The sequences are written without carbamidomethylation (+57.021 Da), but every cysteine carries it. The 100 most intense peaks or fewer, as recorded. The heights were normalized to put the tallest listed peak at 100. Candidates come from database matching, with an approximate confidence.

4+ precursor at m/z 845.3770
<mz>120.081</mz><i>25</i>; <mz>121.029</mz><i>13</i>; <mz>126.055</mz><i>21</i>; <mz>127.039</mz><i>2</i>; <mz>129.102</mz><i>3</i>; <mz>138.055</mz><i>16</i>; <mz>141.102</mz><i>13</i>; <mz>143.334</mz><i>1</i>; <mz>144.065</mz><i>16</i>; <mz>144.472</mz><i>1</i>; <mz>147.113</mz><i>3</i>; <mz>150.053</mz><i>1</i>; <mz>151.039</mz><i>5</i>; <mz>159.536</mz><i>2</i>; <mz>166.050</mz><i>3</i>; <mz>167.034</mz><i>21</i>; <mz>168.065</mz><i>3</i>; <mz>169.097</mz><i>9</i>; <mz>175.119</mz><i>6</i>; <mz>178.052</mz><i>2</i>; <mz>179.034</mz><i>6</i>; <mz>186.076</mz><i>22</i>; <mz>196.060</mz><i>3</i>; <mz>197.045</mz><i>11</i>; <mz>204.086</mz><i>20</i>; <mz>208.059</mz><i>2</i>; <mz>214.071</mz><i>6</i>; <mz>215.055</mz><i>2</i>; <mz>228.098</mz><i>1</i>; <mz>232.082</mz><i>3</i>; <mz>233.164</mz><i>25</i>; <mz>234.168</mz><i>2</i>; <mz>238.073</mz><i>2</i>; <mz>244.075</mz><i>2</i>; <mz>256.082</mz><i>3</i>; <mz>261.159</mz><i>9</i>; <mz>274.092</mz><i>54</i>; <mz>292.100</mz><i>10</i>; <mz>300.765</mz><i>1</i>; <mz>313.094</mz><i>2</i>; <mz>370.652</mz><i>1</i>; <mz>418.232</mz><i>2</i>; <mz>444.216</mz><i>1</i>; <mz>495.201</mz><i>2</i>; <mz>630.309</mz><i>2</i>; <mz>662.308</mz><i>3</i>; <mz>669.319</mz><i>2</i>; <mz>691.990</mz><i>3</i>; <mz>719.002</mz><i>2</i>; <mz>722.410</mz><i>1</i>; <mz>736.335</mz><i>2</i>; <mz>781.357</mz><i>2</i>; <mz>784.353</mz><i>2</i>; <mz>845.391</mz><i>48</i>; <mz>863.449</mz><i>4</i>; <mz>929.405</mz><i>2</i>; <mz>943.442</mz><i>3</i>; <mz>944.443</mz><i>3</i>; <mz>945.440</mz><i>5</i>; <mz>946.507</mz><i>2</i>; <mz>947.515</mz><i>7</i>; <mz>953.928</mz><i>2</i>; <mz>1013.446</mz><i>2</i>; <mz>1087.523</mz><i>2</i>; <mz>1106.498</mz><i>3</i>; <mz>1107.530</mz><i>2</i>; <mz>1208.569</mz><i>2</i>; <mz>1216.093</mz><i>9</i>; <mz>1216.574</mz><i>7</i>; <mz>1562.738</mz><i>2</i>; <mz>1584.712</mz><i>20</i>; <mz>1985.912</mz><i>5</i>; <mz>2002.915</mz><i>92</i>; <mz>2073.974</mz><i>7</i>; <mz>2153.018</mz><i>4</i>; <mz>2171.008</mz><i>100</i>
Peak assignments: 147.113 (y1+ +K), 418.232 (y4+ +EAA), 863.449 (y8+), 1208.569 (y11+ +ETD), 669.319 (y12++ +E), 781.357 (y14++ +SH), 2002.915 (y18+), 2073.974 (y19+ +A), 691.990 (y19+++), 2171.008 (y20+ +P), 261.159 (b2+ +LF), 1107.530 (b20++), 129.102 (y1-H2O+), 944.443 (y17-H2O++), 1985.912 (y18-NH3+), 2153.018 (y20-H2O+), 233.164 (a2+), 138.055 (HexNAc fragment oxonium), 144.065 (HexNAc fragment oxonium), 168.065 (HexNAc-2H2O oxonium), 186.076 (HexNAc-H2O oxonium), 204.086 (HexNAc oxonium), 274.092 (NeuAc-H2O oxonium), 292.100 (NeuAc oxonium), 1216.093 (Y0++), 141.102 (int PA-CO), 169.097 (int PA), 120.081 (Imm-F), 234.168 (a2+ isotope)
Call: LFPAPSEKSHEETDSTKEEAAK with O-linked sugar of composition HexNAc1Hex1NeuAc2 (+947.323 Da); the site is not settled
Confidence: 90%
Measured neutral mass: 3377.479 Da

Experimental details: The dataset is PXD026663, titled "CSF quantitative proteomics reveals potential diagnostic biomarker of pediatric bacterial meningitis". The origin of the sample is Homo sapiens. The sample: material: cerebrospinal fluid. Proteins were cut into peptides with trypsin. Recorded on Q Exactive. Peaks come from MaxQuant's processed lists, in which most multiply charged fragments are given as 1+.